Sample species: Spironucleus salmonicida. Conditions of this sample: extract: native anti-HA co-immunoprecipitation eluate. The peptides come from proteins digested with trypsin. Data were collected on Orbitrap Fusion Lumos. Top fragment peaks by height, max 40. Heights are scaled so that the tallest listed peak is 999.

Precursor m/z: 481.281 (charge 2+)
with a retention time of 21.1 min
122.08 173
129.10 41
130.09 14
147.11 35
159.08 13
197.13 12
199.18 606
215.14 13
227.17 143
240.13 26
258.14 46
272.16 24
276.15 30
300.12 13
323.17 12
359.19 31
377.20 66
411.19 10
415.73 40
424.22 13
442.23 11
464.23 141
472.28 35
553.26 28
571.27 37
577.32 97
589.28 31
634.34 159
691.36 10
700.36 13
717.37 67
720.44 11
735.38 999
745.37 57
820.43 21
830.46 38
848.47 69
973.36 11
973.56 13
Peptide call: LITGLSTEK
Confidence: 99%
Could also be: none close
Elemental formula: C42H76N10O15 | Theoretical neutral mass: 960.5492 Da | Bond coverage: 8 of 8 | Stretches of unproven order: none
Peak assignments:
m/z 147.11: y1
m/z 276.15: y2
m/z 377.20: y3
m/z 464.23: y4
m/z 577.32: y5
m/z 634.34: y6
m/z 735.38: y7
m/z 848.47: y8
m/z 227.17: b2
m/z 129.10: y1-H2O
m/z 130.09: y1-NH3
m/z 258.14: y2-H2O
m/z 359.19: y3-H2O
m/z 717.37: y7-H2O
m/z 830.46: y8-H2O
m/z 415.73: y8-H2O 2+
m/z 199.18: a2
m/z 472.28: prec-H2O 2+
m/z 159.08: int(TG)
m/z 197.13: int(IT-H2O)
m/z 215.14: int(IT)
m/z 272.16: int(ITG)